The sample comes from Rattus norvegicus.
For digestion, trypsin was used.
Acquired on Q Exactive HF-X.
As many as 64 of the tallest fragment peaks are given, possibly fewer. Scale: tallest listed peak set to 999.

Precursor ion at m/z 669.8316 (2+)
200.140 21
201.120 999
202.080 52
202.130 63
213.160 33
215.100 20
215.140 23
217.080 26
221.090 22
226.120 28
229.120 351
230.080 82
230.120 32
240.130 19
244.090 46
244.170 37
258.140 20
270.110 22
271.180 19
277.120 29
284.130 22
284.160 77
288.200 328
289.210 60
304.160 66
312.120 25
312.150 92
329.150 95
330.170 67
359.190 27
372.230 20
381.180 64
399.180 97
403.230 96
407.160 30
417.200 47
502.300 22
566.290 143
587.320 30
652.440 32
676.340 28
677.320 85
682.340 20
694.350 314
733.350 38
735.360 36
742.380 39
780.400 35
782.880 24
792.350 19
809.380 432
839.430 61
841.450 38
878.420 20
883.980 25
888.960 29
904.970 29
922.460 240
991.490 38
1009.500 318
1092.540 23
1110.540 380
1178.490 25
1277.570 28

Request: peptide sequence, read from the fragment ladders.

Converting the precursor at m/z 669.8316 (2+) to neutral mass gives 1337.649 Da.

y ions: C-terminus first, starting mass water plus a proton (19.018):
y2 304.160: +285.142 = perhaps E + R, or V + W (order unknown)
y3 403.230: +99.070 = V
y4 566.290: +163.060 = Y
y5 694.350: +128.060 = Q
y6 809.380: +115.030 = D
y7 922.460: +113.080 = L/I
y8 1009.500: +87.040 = S
y9 1110.540: +101.040 = T
Between the last y ion and the whole peptide (MH+): 228.12 = perhaps D + L/I, or E + V (order unknown)

b series, read from the N-terminus, starting from a proton (1.007):
b2 229.120: +228.113 = perhaps D + L/I, or E + V, or M + P (order unknown)
b3 330.170: +101.050 = T
b4 417.200: +87.030 = S

Putting the steps together: [gap 228.113]TSLDQYV[gap 285.142]. This is not a full sequence. L is written for L/I.

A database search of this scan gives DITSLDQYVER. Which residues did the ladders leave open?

228.113 Da is DI, whose residues add up to 228.111.
285.142 Da is ER, whose residues add up to 285.144.
Total: 1337.646 Da calculated, 1337.649 Da from the precursor.

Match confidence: confident, 99%
Annotated peaks:
201.120 a2
215.140 int. IT
229.120 b2
304.160 y2
312.150 b3-H2O
330.170 b3
399.180 b4-H2O
403.230 y3
417.200 b4
566.290 y4
676.340 y5-H2O
677.320 y5-NH3
694.350 y5
792.350 y6-NH3
809.380 y6
922.460 y7
991.490 y8-H2O
1009.500 y8
1092.540 y9-H2O
1110.540 y9